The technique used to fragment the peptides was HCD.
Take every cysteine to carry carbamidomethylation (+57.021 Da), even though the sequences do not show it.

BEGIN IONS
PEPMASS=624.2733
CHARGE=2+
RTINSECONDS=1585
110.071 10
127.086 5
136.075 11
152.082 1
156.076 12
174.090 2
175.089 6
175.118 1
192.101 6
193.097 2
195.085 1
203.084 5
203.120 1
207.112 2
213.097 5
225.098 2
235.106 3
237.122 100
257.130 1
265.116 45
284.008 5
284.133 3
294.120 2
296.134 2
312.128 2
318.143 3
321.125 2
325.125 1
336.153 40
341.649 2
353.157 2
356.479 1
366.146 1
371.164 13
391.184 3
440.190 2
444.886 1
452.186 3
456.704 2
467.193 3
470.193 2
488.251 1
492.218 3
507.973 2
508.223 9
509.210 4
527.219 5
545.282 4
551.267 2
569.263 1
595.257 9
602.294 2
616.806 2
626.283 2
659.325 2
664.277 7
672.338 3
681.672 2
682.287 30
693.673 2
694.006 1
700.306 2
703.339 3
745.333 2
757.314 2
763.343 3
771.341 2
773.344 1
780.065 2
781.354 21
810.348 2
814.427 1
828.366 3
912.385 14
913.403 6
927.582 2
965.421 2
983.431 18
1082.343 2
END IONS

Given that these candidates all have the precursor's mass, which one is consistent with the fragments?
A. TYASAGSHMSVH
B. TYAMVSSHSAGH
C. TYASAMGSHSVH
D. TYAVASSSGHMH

B; TYAMVSSHSAGH. The b and y ions that match come to 7 for A, 17 for B, 8 for C and 7 for D.

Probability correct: 0.99
Annotated peaks: 110.071 imm. H, 136.075 imm. Y, 156.076 y(1), 175.089 AM-CO internal, 195.085 y(2)-H2O, 203.084 AM internal, 207.112 YA-CO internal, 213.097 y(2), 225.098 SH internal, 235.106 YA internal, 237.122 a(2), 265.116 b(2), 284.133 y(3), 294.120 SSH-H2O internal, 296.134 HSA internal, 312.128 SSH internal, 318.143 b(3)-H2O, 336.153 b(3), 341.649 y(7)++, 353.157 y(4)-H2O, 366.146 YAM internal, 371.164 y(4), 391.184 y(8)++, 456.704 y(9)++, 467.193 b(4), 492.218 y(10)++, 508.223 y(5), 595.257 y(6), 664.277 y(7)-H2O, 682.287 y(7), 763.343 y(8)-H2O, 781.354 y(8), 912.385 y(9), 965.421 y(10)-H2O, 983.431 y(10)